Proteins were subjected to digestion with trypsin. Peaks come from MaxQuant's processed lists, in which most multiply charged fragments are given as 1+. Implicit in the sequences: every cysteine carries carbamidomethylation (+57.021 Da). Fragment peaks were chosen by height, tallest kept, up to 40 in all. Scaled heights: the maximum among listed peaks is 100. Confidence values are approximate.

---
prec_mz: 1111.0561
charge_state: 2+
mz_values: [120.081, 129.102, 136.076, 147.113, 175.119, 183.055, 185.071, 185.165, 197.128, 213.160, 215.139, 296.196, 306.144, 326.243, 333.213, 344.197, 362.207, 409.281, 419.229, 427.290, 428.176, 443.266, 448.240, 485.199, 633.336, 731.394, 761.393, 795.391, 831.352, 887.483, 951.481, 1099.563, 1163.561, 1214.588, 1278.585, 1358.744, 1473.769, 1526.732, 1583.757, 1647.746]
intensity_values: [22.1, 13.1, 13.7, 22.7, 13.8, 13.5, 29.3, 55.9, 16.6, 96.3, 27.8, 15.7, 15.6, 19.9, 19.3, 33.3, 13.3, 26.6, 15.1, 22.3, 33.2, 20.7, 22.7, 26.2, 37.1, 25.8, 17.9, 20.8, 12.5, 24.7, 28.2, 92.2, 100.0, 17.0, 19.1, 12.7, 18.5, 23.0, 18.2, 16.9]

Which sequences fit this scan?
LVITFGPSQDPDGVTM[Oxidation]VDSVK
Confidence in the match: 99%

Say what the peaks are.
imm F at 120.081 | y1-H2O at 129.102 | y1 at 147.113 | a2 at 185.165 | IT-H2O internal at 197.128 | b2 at 213.160 | IT internal at 215.139 | TFG internal at 306.144 | b3 at 326.243 | y3 at 333.213 | ITF-H2O internal at 344.197 | ITF internal at 362.207 | b4-H2O at 409.281 | ITFG internal at 419.229 | b4 at 427.290 | PSQD internal at 428.176 | y4 at 448.240 | y7-CH4SO at 731.394 | y7 at 795.391 | y9-CH4SO at 887.483 | y9 at 951.481 | y11-CH4SO at 1099.563 | y11 at 1163.561 | y12-CH4SO at 1214.588 | y12 at 1278.585 | y15-CH4SO at 1526.732 | y16-CH4SO at 1583.757 | y16 at 1647.746

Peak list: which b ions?
b2, b3 and b4.

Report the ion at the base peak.
Ion: y11. m/z: 1163.561. Corresponds to the last 11 residues (PDGVTMVDSVK), charge 1+.

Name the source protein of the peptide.
Protein purity of essence isoform X1 (LOC118262946, A0A9R0DUV4, Spodoptera frugiperda), residues 2482 to 2502 (shared; other genes: 2).

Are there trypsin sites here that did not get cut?
Missed sites: 0.